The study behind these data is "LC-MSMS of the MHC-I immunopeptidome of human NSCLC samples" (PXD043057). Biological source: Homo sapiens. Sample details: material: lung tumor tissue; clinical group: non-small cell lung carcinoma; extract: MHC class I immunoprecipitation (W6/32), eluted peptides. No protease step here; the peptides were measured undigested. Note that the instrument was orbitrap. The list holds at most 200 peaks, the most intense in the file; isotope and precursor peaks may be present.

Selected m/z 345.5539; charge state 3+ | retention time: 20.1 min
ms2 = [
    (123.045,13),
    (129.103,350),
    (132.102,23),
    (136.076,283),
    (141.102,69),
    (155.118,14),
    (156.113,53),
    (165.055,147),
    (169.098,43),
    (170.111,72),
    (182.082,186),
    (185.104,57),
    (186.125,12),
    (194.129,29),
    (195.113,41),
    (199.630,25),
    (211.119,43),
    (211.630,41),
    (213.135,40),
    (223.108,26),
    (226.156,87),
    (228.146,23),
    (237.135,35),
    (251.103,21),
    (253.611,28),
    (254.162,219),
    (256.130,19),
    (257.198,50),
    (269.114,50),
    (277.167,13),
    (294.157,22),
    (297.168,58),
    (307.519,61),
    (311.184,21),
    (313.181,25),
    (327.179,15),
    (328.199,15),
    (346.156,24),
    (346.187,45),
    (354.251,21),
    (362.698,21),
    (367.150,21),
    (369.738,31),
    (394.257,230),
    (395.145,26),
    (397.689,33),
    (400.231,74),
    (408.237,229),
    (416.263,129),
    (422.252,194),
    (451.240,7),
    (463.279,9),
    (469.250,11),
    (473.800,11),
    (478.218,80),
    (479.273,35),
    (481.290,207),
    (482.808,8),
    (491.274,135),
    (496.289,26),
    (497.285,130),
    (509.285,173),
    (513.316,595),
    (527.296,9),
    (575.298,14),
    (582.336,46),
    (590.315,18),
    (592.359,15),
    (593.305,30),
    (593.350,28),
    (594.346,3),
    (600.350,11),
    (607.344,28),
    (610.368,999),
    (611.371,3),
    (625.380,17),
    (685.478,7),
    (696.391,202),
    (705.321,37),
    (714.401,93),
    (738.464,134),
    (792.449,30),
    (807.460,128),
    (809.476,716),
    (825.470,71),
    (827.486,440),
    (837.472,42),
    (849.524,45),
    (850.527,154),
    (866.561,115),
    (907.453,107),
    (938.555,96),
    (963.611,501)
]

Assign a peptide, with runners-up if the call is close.
APKKPPQRL
Assignment confidence: secure
Alternative assignments: none

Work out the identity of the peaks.
610.368	y5
513.316	y4
963.611	y8
738.464	y6
416.263	y3
866.561	y7
141.102	a2
169.098	b2
479.273	internal-PPQR
369.738	y6++
496.289	y4-NH3
132.102	y1
354.251	internal-PKK
473.800	y8-NH3++
611.371	y5 iso1

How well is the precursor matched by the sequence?
The deviation from the calculated m/z of 345.5538 is +0.2 ppm.

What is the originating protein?
Advanced glycosylation end product-specific receptor (AGER, Q15109), residues 41 to 49.